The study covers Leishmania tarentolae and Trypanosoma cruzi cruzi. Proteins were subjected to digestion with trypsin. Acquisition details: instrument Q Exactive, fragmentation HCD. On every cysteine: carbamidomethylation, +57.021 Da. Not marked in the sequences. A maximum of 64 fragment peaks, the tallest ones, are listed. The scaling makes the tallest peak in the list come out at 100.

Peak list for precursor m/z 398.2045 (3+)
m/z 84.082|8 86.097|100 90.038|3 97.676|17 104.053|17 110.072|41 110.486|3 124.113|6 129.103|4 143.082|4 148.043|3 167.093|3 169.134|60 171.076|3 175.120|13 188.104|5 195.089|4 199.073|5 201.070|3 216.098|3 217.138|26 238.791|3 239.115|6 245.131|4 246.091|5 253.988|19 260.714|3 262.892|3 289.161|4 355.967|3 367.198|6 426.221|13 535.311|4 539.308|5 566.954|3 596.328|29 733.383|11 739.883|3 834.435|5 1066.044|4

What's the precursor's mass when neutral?
Taking the proton mass 1.00728 off the m/z and then multiplying by 3 gives 1191.592 Da.

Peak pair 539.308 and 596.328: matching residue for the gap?
The interval measures 57.020 and matches glycine (G), residue mass 57.021.

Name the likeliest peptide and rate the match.
1) LMNTHGIHNR: 99%

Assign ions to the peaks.
mz,ion
86.097,imm. L/I
110.072,imm. H
596.328,y5
217.138,a2
104.053,imm. M
175.120,y1
426.221,y3
733.383,y6
367.198,y6++
239.115,int. TH
188.104,int. NT-CO
834.435,y7
539.308,y4
246.091,int. MN
289.161,y2
245.131,b2
195.089,int. HG
216.098,int. NT
167.093,int. HG-CO

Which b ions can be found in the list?
b2.

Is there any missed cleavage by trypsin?
No, none.

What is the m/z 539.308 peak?
The peak at m/z 539.308 comes from y4, that is, the last 4 residues (IHNR), charge 1+.

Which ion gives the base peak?
It is imm. L/I at m/z 86.097: the immonium ion of leucine or isoleucine.